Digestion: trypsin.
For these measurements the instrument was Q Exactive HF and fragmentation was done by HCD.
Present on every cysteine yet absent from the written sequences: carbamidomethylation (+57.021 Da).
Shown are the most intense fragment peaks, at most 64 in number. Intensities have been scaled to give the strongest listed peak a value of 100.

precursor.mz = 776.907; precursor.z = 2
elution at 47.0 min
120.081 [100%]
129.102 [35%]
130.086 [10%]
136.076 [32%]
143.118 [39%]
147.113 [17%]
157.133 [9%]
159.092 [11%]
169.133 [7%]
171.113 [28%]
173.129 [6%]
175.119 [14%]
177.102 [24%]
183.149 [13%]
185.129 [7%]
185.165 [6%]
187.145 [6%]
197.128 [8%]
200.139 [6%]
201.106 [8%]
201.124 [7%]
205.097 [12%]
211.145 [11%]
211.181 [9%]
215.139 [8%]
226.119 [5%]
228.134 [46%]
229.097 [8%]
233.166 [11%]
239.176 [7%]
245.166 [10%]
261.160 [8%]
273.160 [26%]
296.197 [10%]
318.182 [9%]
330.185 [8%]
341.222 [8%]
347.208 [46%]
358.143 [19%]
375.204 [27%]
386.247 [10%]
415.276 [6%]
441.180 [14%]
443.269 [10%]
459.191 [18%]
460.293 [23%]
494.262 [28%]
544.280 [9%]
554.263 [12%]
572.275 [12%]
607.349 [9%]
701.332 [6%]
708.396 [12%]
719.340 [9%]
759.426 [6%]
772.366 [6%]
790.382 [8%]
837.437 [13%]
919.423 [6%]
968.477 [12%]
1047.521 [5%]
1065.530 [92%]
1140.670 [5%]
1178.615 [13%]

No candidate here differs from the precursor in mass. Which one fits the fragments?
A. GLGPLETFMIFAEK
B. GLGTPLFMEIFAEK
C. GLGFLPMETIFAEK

The answer is C, GLGFLPMETIFAEK. Ion matches (b and y): 5 for A, 5 for B and 11 for C.

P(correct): 99%
Labelled peaks: 120.08 is imm F, 129.10 is y1-H2O, 130.09 is y1-NH3, 143.12 is a2, 147.11 is y1, 171.11 is b2, 177.10 is int(GF-CO), 183.15 is int(LP-CO), 187.15 is int(TI-CO), 197.13 is int(TI-H2O), 200.14 is a3, 205.10 is int(GF), 211.15 is int(LP), 215.14 is int(TI), 228.13 is b3, 233.17 is int(FL-CO), 261.16 is int(FL), 318.18 is int(LGF), 347.21 is a4, 358.14 is int(PME), 375.20 is b4, 459.19 is int(PMET), 494.26 is y4, 572.28 is int(PMETI), 607.35 is y5, 708.40 is y6, 719.34 is int(PMETIF), 837.44 is y7, 968.48 is y8, 1047.52 is y9-H2O, 1065.53 is y9, 1178.62 is y10